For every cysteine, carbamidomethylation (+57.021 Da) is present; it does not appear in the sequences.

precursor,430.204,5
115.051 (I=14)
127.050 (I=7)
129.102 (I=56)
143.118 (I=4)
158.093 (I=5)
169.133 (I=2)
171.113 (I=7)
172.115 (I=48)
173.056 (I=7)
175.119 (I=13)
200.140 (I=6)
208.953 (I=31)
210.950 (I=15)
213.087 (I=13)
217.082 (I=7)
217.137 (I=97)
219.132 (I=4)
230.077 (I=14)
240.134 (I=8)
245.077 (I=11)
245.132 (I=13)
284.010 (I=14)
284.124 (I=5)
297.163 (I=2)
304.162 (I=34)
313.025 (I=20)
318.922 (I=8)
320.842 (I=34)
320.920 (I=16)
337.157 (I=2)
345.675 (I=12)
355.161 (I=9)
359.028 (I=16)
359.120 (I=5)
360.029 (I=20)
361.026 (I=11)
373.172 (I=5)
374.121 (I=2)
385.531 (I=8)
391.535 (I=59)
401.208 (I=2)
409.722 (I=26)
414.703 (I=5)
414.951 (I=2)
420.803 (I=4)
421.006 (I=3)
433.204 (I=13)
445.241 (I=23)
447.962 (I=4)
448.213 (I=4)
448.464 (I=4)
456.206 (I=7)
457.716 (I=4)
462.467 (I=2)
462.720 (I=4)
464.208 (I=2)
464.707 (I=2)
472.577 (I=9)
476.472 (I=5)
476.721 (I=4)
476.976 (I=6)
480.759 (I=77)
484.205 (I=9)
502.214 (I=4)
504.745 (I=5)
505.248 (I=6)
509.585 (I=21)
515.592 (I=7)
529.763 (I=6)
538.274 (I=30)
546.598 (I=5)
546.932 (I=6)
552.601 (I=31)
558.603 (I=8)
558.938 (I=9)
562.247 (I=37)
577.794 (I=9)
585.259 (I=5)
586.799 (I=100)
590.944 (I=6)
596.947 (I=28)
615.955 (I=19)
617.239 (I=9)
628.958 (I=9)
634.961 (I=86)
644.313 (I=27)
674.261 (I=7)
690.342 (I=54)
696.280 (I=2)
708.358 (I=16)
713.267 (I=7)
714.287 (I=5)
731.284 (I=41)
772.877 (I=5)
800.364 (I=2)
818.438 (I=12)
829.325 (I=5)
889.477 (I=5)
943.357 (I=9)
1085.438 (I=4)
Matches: {"MLGGDEEKDPDAAKKEEER": 0.99}
PTMs: none; Chemical formula: C87H143N25O36S; Cleavages seen: 17 of 18; Protein: Complexin-1 (CPLX1, O14810); Taxon: Homo sapiens; Measured neutral mass: 2145.984 Da; Order not fixed by the main ion series: M1-L2
Matched peaks: {"175.119": "y1+", "304.162": "y2+", "433.204": "y3+", "562.247": "y4+", "690.342": "y5+", "345.675": "y5++", "818.438": "y6+", "409.722": "y6++", "889.477": "y7+", "445.241": "y7++", "297.163": "y7+++", "480.759": "y8++", "320.842": "y8+++", "538.274": "y9++", "586.799": "y10++", "391.535": "y10+++", "644.313": "y11++", "708.358": "y12++", "472.577": "y12+++", "772.877": "y13++", "515.592": "y13+++", "558.603": "y14+++", "596.947": "y15+++", "615.955": "y16+++", "634.961": "y17+++", "245.132": "b2+", "158.093": "y1-NH3+", "337.157": "y5-NH3++", "401.208": "y6-NH3++", "529.763": "y9-NH3++", "577.794": "y10-H2O++", "217.137": "a2+", "115.051": "int GG", "143.118": "int LG-CO", "171.113": "int LG", "173.056": "int GD", "200.140": "int AK", "213.087": "int DP", "217.082": "int DE-CO", "230.077": "int GGD", "245.077": "int DE", "284.124": "int PDA", "355.161": "int PDAA", "359.120": "int GGDE", "373.172": "int EKD", "374.121": "int DEE", "456.206": "int KDPD", "502.214": "int DEEK", "558.938": "y14+++ M+1"}

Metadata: Derived from Homo sapiens. Proteolysis was carried out with trypsin. Fragmented using HCD.